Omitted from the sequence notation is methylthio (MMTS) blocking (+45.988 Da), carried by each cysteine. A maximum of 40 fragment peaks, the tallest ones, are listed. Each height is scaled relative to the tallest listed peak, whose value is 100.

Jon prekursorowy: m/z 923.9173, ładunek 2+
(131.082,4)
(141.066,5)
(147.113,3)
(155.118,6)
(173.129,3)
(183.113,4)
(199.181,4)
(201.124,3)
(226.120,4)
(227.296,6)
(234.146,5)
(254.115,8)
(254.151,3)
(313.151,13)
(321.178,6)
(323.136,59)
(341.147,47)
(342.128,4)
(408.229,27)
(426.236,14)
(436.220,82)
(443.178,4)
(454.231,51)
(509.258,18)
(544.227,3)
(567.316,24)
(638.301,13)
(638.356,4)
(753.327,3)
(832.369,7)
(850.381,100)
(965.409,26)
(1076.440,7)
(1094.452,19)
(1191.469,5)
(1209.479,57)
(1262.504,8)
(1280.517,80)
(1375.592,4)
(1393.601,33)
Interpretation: [Gln->pyro-Glu]-QAASLLADEDPDETSSSK [secure, 99%]
Modifications: cyclisation to pyroglutamate on the N-terminus
Calculated mass: 1845.8116 Da
Precursor error: +4.6 ppm
Intensity explained: 92%
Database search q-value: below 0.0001
Precursor neutral mass: 1845.820 Da
Residues whose order the peaks leave open: Q1-A3, T14-S15
Annotated peaks:
850.381,y8
436.220,b5-H2O
1280.517,y12
323.136,b4-H2O
1209.479,y11
454.231,b5
341.147,b4
1393.601,y13
965.409,y9
567.316,b6
1094.452,y10
509.258,y5
426.236,a5
638.301,y6
313.151,a4
254.115,b3
1262.504,y12-H2O
1076.440,y10-H2O
832.369,y8-H2O
321.178,y3
234.146,y2
1191.469,y11-H2O
342.128,internal EDP
226.120,a3
183.113,internal SL-H2O
443.178,internal PDET
638.356,b7
1375.592,y13-H2O
753.327,y7
201.124,internal SL
147.113,y1
173.129,internal SL-CO

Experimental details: The sample comes from Arabidopsis thaliana. Conditions of this sample: strain: Col-0; material: seedlings, 7-day-old; extract: streptavidin pull-down of biotinylated proteins, on-bead trypsin digest. Proteolysis: trypsin. Setup: Orbitrap Exploris 480, HCD.